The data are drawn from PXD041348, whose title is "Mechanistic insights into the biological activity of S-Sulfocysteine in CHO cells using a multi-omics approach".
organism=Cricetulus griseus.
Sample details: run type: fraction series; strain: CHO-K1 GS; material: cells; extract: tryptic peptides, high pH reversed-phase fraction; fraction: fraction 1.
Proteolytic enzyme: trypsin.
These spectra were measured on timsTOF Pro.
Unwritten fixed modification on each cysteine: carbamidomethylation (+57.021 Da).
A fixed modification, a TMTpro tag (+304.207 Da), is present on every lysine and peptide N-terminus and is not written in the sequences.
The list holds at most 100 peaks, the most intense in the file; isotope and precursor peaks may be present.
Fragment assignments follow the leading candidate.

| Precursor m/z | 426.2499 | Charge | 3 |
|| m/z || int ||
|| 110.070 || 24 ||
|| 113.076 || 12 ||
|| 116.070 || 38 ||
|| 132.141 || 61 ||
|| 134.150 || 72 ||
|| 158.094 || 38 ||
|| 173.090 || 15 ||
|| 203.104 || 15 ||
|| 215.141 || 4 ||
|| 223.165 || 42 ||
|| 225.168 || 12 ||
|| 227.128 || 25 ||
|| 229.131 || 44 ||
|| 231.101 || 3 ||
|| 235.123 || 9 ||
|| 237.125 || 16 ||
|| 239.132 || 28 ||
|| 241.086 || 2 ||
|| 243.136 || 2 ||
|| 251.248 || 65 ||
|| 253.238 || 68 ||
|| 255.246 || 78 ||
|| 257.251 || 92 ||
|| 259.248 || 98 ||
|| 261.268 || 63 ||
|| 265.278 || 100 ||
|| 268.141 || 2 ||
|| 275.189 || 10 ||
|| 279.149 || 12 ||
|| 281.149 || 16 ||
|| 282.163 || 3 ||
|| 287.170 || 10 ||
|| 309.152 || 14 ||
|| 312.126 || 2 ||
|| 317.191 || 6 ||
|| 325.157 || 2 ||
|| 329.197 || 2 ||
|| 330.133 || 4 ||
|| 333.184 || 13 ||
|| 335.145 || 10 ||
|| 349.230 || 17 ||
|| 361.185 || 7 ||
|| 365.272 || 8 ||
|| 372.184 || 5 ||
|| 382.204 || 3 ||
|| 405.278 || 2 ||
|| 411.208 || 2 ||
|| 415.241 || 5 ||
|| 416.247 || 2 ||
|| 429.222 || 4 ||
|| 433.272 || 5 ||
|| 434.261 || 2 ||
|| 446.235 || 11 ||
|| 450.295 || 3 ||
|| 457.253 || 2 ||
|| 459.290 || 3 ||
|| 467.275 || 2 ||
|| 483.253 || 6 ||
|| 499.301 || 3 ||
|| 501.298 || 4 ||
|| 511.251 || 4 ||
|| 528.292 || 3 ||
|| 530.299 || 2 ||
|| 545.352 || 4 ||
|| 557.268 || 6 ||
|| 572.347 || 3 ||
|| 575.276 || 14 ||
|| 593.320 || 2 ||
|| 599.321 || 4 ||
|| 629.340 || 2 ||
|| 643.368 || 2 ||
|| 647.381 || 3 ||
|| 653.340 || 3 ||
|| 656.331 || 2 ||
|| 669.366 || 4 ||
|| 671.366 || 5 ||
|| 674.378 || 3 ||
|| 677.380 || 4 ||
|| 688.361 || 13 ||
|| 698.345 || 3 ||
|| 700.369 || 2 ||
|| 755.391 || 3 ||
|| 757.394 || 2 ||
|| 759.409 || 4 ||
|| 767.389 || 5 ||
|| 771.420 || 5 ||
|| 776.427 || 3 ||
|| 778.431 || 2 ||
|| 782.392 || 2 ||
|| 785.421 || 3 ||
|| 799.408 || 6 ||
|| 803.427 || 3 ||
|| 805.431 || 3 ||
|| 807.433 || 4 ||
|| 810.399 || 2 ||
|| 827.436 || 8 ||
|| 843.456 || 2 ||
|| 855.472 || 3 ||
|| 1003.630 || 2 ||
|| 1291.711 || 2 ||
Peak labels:
317.191 → y3 +AAR
446.235 → y4 +E
575.276 → y5 +E
688.361 → y6 +L
433.272 → b1 +Q
158.094 → y1-NH3
229.131 → y2-NH3
557.268 → y5-H2O
827.436 → y7-NH3
572.347 → b2-NH3
405.278 → a1
132.141 → reporter
134.150 → reporter
Peptide: QRLEEAAR - 90%
PTMs: only the fixed ones
Monoisotopic mass: 1275.7220 Da
Mass error: +4.6 ppm
Intensity explained: 21%
Bonds covered: 5 of 7
Precursor neutral mass: 1275.728 Da